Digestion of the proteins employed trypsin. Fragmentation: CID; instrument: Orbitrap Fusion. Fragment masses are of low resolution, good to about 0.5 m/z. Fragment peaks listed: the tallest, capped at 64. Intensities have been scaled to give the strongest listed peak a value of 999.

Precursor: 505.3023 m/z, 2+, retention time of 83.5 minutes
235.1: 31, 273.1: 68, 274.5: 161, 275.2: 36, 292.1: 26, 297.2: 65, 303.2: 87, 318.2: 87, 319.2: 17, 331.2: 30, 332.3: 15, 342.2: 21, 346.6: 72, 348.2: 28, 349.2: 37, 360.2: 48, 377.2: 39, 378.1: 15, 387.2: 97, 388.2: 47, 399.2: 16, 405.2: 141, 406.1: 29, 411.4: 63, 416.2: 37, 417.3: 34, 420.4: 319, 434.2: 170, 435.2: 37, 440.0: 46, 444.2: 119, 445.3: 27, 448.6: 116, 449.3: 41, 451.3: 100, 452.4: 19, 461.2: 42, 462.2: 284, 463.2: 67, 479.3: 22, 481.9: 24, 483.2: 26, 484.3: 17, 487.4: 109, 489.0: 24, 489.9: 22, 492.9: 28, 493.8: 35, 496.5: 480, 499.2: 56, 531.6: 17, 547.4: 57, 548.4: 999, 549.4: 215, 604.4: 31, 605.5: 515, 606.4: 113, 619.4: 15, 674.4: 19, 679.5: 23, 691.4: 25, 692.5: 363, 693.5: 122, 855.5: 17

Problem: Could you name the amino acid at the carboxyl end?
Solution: That is lysine (K).

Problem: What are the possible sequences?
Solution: IGFSGPK(+304.21)
Confidence: 99%

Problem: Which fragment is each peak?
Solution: 318.2 [b3]; 387.2 [b4-H2O]; 405.2 [b4]; 406.1 [b4 M+1]; 420.4 [y5 2+]; 434.2 [a5 or y1-NH3]; 444.2 [b5-H2O]; 445.3 [b5-H2O M+1]; 451.3 [y1]; 452.4 [y1 M+1]; 462.2 [b5]; 463.2 [b5 M+1]; 496.5 [p-H2O 2+]; 548.4 [y2]; 549.4 [y2 M+1]; 605.5 [y3]; 606.4 [y3 M+1]; 674.4 [y4-H2O]; 692.5 [y4]; 693.5 [y4 M+1]

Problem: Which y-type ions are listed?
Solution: y1, y2, y3, y4 and y5.

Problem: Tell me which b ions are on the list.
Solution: b3, b4 and b5.

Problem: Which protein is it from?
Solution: Neuroblast differentiation-associated protein AHNAK (AHNAK, Q09666), residues 4930 to 4936.